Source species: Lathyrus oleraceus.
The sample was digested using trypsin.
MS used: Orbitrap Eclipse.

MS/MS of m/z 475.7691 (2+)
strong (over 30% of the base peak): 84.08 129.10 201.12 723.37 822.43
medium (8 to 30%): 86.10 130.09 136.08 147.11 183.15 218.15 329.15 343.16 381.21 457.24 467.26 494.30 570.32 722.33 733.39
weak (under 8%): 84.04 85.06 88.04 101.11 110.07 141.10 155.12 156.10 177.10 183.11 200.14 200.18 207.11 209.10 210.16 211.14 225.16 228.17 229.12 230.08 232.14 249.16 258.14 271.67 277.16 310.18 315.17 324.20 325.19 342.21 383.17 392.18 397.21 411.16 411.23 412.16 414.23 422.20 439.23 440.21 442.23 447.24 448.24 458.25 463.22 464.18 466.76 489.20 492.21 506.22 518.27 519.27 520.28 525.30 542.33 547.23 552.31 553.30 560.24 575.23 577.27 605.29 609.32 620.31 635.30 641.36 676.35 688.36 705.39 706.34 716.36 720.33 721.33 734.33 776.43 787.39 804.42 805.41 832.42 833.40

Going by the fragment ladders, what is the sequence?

Precursor m/z 475.7691, charge 2+, neutral mass 949.524 Da.

The y-ion series, read from the C-terminus, with a start of 19.018 (water plus a proton):
y1 147.11: +128.09 = K
y2 218.15: +71.04 = A
y3 381.21: +163.06 = Y
y4 494.30: +113.09 = L/I
y5 609.32: +115.02 = D
y6 723.37: +114.05 = N
y7 822.43: +99.06 = V
MH+ exceeds the last y ion by 128.10, corresponding to K

b series read N-terminus first; origin at a proton (1.007):
b2 228.17: +227.16 = a gap consistent with K + V
b3 342.21: +114.04 = N
b4 457.24: +115.03 = D
b5 570.32: +113.08 = L/I
b6 733.39: +163.07 = Y
b7 804.42: +71.03 = A
Between the last b ion and the whole peptide (MH+ - H2O): 128.10 = K

The assignment is KVNDIYAK, and calculation gives its mass as 949.523 Da. Caveat: nothing in these steps tells L from I.

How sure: 0.99
Matched peaks: 147.11 [y1 +K]; 218.15 [y2 +A]; 381.21 [y3 +Y]; 494.30 [y4 +I]; 609.32 [y5 +D]; 723.37 [y6 +N]; 822.43 [y7 +V]; 228.17 [b2 +KV]; 342.21 [b3 +N]; 457.24 [b4 +D]; 570.32 [b5 +I]; 733.39 [b6 +Y]; 804.42 [b7 +A]; 129.10 [y1-H2O]; 130.09 [y1-NH3]; 200.14 [y2-H2O]; 201.12 [y2-NH3]; 706.34 [y6-NH3]; 805.41 [y7-NH3]; 210.16 [b2-H2O]; 211.14 [b2-NH3]; 324.20 [b3-H2O]; 325.19 [b3-NH3]; 439.23 [b4-H2O]; 440.21 [b4-NH3]; 552.31 [b5-H2O]; 553.30 [b5-NH3]; 277.16 [b5-NH3++]; 716.36 [b6-NH3]; 787.39 [b7-NH3]; 101.11 [a1]; 200.18 [a2]; 542.33 [a5]; 776.43 [a7]; 466.76 [prec-H2O++]; 467.26 [prec-NH3++]; 229.12 [int. DI]; 230.08 [int. ND]; 329.15 [int. VND]; 343.16 [int. NDI]; 392.18 [int. DIY]; 442.23 [int. VNDI]; 463.22 [int. DIYA]; 506.22 [int. NDIY]; 84.08 [imm K-NH3]; 86.10 [imm L/I]; 88.04 [imm D]; 136.08 [imm Y]